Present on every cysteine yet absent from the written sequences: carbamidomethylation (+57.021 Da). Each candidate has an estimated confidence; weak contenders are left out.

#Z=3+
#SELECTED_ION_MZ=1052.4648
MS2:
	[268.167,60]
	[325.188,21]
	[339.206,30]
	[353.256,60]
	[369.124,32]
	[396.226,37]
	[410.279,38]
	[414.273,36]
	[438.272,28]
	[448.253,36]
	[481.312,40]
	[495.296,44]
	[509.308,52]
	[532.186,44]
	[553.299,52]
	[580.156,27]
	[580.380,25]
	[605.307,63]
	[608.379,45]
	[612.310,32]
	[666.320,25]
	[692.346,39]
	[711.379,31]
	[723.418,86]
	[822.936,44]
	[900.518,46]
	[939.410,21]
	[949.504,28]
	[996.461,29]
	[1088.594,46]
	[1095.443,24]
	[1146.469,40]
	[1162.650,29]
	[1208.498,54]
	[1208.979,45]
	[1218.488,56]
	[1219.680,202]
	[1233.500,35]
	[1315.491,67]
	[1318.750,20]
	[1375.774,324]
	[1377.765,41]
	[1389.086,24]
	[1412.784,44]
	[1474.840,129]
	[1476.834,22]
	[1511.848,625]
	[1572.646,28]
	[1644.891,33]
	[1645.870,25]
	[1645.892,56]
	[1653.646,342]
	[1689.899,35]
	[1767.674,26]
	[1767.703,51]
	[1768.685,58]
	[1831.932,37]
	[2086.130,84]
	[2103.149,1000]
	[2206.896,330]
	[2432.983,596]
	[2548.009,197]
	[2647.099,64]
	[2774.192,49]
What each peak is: 268.167 [b3], 325.188 [int(GPLG)], 339.206 [int(PLGA)], 410.279 [a5], 438.272 [b5], 448.253 [y4], 481.312 [a6], 509.308 [b6], 553.299 [int(PLGAVD)], 580.380 [a7], 608.379 [b7], 723.418 [b8], 949.504 [b10], 1095.443 [y19-17^2], 1146.469 [y10], 1208.498 [y21-17^2], 1233.500 [y11], 1653.646 [y14], 1767.674 [y15], 2206.896 [y19], 2432.983 [y21], 2548.009 [y22], 2647.099 [y23]
Hits:
1) IGPLGAVDPEPENVNPCYSGNHDCDTTAR - good
Formula: C130H199N39O49S2; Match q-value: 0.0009; From protein: Nidogen-2 isoform X1 (nid2a, A0A8M2BH70); Taxon: Danio rerio; Residues whose order the peaks leave open: I1-P3, L4-G5, P9-E10, P11-V14, P16-Y18, G20-D25, T26-R29

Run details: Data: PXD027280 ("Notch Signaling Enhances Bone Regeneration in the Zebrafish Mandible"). The analysed material came from Danio rerio. Sample details: material: regenerating mandible tissue. Digest: trypsin. Instrument of acquisition: Q Exactive HF. Multiply charged fragments may be listed at their singly charged m/z, since the data were charge-deconvoluted.